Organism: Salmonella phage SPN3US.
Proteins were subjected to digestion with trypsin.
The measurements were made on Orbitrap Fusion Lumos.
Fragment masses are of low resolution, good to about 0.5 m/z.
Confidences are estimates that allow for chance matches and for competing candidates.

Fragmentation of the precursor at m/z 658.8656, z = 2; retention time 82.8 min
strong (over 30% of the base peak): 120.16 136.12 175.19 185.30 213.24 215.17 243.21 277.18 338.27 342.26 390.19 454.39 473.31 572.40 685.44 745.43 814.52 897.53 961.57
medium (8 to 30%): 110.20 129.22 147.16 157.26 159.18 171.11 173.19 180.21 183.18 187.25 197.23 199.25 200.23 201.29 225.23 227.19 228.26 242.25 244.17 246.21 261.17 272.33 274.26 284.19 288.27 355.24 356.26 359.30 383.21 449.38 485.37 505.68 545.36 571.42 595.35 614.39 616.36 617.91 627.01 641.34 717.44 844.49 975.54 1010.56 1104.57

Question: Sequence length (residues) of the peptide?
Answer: 11 residues in total.

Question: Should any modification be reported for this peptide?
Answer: Yes. Modification entry: oxidation on M4.

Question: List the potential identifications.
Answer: ELLM[Oxidation]EIVNIAR (near certain)

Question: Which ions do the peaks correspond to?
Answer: y7 = 814.52, y5 = 572.40, y6 = 685.44, a2 = 215.17, b2 = 243.21, y4 = 473.31, y1 = 175.19, b6 = 745.43, y8 = 961.57, b3-H2O = 338.27, y3-NH3 = 342.26, b7 = 844.49, y2 = 246.21, b4-H2O = 485.37, b5-H2O = 614.39, b3 = 356.26, y3 = 359.30, a6 = 717.44, b2-H2O = 225.23

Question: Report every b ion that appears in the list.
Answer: b2, b3, b6 and b7.

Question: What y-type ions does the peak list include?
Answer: y1, y2, y3, y4, y5, y6, y7 and y8.

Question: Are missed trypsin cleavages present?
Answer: Missed cleavages: none.